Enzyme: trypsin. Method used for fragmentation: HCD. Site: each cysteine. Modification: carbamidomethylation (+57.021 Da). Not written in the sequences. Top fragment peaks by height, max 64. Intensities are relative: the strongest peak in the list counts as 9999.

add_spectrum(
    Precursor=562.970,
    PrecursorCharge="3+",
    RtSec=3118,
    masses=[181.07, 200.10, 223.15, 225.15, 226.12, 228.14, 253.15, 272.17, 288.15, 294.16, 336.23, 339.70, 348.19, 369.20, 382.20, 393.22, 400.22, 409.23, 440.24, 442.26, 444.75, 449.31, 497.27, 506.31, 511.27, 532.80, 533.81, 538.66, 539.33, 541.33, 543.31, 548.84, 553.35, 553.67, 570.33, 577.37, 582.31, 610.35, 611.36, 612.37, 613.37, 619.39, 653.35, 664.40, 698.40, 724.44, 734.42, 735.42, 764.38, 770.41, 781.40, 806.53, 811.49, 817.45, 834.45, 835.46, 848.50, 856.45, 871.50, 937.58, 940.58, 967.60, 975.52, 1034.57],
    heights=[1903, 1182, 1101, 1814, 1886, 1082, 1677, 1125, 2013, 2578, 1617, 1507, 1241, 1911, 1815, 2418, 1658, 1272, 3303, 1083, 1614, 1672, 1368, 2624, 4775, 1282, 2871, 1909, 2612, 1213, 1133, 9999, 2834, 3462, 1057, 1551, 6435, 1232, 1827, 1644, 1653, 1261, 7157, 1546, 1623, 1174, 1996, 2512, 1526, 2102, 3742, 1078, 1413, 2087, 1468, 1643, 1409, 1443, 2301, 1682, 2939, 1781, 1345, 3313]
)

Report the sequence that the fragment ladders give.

At charge 3+, a precursor m/z of 562.970 gives a neutral mass of 1685.888 Da.

y ions: C-terminus first, starting mass water plus a proton (19.018):
y ion 369.20: +350.18 = an unread stretch
y ion 440.24: +71.04 = A
y ion 511.27: +71.03 = A
y ion 582.31: +71.04 = A
y ion 653.35: +71.04 = A
y ion 781.40: +128.05 = Q
The whole peptide (MH+) lies 905.50 above the last y ion, matching an unread stretch

Starting from a proton (1.007), the b series reads from the N-terminus:
b1 181.07: +180.06 = H with the terminal +43.01
b2 294.16: +113.09 = L/I
b3 393.22: +99.06 = V
b4 506.31: +113.09 = L/I
b5 619.39: +113.08 = L/I
b6 734.42: +115.03 = D
b7 835.46: +101.04 = T
b9 1034.57: +199.11 = a gap that may be A + Q (this step gives no order)

b 835.46 plus y 781.40 differs from the neutral mass plus two protons by 71.04 = A

Reading, N- to C-terminus: (+43.01)-HLVLLDTAQAAAA(350.18 Da) (unresolved stretches are given as masses). Each L may be isoleucine.

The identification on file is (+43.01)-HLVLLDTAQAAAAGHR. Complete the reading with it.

Gap 350.18 -> GHR (350.181)
The whole peptide comes to 1685.896 Da, against 1685.888 measured.

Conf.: 0.99
What each peak is:
mz,ion
653.35,y7
582.31,y6
511.27,y5
781.40,y8
1034.57,b9
440.24,y4
506.31,b4
294.16,b2
393.22,b3
817.45,b7-18
734.42,b6
369.20,y3
181.07,b1
835.46,b7
444.75,b8-18^2
764.38,y8-17
409.23,b7-18^2
619.39,b5
200.10,int. AAG